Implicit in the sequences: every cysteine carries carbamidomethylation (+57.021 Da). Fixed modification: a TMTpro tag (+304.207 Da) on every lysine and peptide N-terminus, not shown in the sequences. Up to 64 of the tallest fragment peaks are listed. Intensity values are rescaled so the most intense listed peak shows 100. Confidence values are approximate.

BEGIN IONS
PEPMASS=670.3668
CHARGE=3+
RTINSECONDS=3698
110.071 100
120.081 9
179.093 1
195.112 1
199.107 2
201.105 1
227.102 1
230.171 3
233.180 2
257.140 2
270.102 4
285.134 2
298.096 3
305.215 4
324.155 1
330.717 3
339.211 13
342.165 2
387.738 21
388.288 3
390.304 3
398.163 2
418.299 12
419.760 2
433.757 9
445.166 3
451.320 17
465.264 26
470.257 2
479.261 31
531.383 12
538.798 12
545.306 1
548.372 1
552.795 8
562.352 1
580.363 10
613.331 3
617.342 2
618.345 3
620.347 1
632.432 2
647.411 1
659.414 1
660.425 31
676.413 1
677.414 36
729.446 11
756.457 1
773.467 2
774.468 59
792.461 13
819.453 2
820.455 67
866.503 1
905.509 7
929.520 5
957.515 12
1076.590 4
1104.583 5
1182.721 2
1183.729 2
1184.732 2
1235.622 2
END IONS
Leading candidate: LLECHFMPPEK 99%
Modifications: only the fixed ones
Calculated monoisotopic mass: 2008.0771 Da
Matched intensity: 83%
Backbone bonds with an ion: 10 of 10
From protein: MKI67 FHA domain-interacting nucleolar phosphoprotein (NIFK, Q9BYG3)
Protein positions: 115-125
Taxon: Homo sapiens
Precursor neutral mass: 2008.079 Da
Residues whose order the peaks leave open: none
Matched peaks: 451.320 y1, 580.363 y2, 677.414 y3, 339.211 y3++, 774.468 y4, 387.738 y4++, 905.509 y5, 418.299 b1, 531.383 b2, 660.425 b3, 820.455 b4, 957.515 b5, 479.261 b5++, 1104.583 b6, 552.795 b6++, 1235.622 b7, 562.352 y2-H2O, 756.457 y4-H2O, 470.257 b5-H2O++, 390.304 a1, 632.432 a3, 792.461 a4, 929.520 a5, 1076.590 a6, 195.112 internal-PP, 199.107 internal-PE-CO, 227.102 internal-PE, 257.140 internal-HF-CO, 270.102 internal-CH-CO, 285.134 internal-HF, 298.096 internal-CH, 324.155 internal-PPE, 445.166 internal-CHF, 110.071 H immonium, 120.081 F immonium, 305.215 tag ion

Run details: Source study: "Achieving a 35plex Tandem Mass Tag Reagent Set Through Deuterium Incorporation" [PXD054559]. Sample source (organism): Homo sapiens. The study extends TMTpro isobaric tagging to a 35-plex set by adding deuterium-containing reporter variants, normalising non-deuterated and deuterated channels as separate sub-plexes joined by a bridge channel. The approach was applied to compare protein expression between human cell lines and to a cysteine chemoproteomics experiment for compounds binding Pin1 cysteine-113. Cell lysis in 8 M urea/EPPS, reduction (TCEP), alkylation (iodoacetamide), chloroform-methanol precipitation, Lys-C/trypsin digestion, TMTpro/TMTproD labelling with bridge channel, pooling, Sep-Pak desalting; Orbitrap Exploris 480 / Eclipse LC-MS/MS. Experimental condition: material: cells. Protease for the digest: trypsin. Precursors were fragmented using HCD.